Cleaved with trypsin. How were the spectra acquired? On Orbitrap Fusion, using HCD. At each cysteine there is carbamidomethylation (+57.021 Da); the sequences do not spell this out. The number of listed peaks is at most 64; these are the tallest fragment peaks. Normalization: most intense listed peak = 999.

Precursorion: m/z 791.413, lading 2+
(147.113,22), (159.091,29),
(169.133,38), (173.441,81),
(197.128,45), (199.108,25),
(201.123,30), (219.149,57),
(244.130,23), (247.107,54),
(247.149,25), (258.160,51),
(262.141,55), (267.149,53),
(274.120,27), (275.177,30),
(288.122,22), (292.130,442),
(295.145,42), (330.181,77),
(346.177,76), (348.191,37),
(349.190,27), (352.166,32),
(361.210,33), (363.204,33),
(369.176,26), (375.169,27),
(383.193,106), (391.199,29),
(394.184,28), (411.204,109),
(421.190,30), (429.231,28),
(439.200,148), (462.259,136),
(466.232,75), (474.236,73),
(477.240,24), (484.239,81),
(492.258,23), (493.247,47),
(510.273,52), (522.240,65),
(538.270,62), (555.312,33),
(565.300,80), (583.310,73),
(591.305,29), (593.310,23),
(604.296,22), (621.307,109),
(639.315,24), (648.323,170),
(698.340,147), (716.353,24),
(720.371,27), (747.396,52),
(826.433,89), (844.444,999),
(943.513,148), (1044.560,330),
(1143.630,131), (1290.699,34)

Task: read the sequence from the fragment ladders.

Precursor neutral mass is 1580.811 Da (m/z 791.413, charge state 2+).

Series: y; read from: C-terminus; start: water plus a proton (19.018):
y1 147.113: +128.095 = K
y2 262.141: +115.028 = D
y3 361.210: +99.069 = V
y4 462.259: +101.049 = T
y5 591.305: +129.046 = E
y6 648.323: +57.018 = G
y7 747.396: +99.073 = V
y8 844.444: +97.048 = P
y9 943.513: +99.069 = V
y10 1044.560: +101.047 = T
y11 1143.630: +99.070 = V
y12 1290.699: +147.069 = F
Subtracting the last y ion from MH+: 291.12 = a gap that may be Q + Y (this step gives no order)

The b series goes from the N-terminus, and its starting value is a proton (1.007):
b 292.130: +291.123 = a gap that may be Q + Y (this step gives no order)
b 439.200: +147.070 = F
b 538.270: +99.070 = V
b 639.315: +101.045 = T

These steps get as far as [gap 291.123]FVTVPVGETVDK, leaving the gaps open.

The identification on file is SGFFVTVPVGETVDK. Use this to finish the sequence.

SGF accounts for the 291.123 gap (calc. 291.122).
Peptide mass: 1580.809 Da (calculated).

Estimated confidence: 99%
Annotation:
mz,ion
147.113,y1
169.133,VP-CO internal
197.128,VP internal
201.123,VT internal
244.130,y2-H2O
262.141,y2
267.149,FF-CO internal
274.120,b3-H2O
288.122,GET internal
292.130,b3
295.145,FF internal
330.181,FVT-H2O internal
348.191,FVT internal
352.166,GFF internal
361.210,y3
383.193,PVGE internal
411.204,a4
421.190,b4-H2O
439.200,b4
462.259,y4
484.239,PVGET internal
510.273,a5
538.270,b5
583.310,PVGETV internal
591.305,y5
621.307,b6-H2O
639.315,b6
648.323,y6
720.371,b7-H2O
747.396,y7
826.433,y8-H2O
844.444,y8
943.513,y9
1044.560,y10
1143.630,y11
1290.699,y12